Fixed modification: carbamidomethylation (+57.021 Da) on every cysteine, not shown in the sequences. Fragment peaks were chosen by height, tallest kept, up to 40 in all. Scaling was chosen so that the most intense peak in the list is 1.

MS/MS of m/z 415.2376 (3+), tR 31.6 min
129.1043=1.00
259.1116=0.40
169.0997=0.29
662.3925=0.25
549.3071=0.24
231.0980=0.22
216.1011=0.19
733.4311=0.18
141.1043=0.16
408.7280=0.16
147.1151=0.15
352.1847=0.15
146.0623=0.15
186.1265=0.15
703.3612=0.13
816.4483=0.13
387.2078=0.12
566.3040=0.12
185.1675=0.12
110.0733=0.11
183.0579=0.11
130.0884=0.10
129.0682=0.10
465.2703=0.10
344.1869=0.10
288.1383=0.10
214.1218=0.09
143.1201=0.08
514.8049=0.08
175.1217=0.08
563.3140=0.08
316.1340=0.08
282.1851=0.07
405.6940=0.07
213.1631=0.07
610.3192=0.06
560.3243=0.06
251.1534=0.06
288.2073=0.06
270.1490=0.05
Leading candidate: TNVILHQYQK
Reliability: near certain
Modifications: none
Molecular formula: C56H90N16O16
Monoisotopic mass: 1242.6721 Da
Error: +15.2 ppm
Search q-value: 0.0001
Protein match: Large ribosomal subunit protein bL25 (ctc, A0A1D2L6R4)
Position in protein: 70-79
Neutral mass: 1242.691 Da
Annotation: {"y1-H2O": 129.1043, "b2": 216.1011, "y6^2": 408.7280, "y1": 147.1151, "y5^2": 352.1847, "y5": 703.3612, "y6": 816.4483, "y4": 566.3040, "imm. H": 110.0733, "y1-NH3": 130.0884, "y7^2": 465.2703, "y8^2": 514.8049, "y9-NH3^2": 563.3140}

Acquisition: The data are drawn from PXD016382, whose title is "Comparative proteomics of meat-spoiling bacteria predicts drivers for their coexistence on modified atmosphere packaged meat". Sample conditions: material: bacterial cells; medium: meat simulation medium; time: exponential growth phase. The sample was digested using trypsin. MS instrument: Q Exactive HF-X | fragmentation: HCD.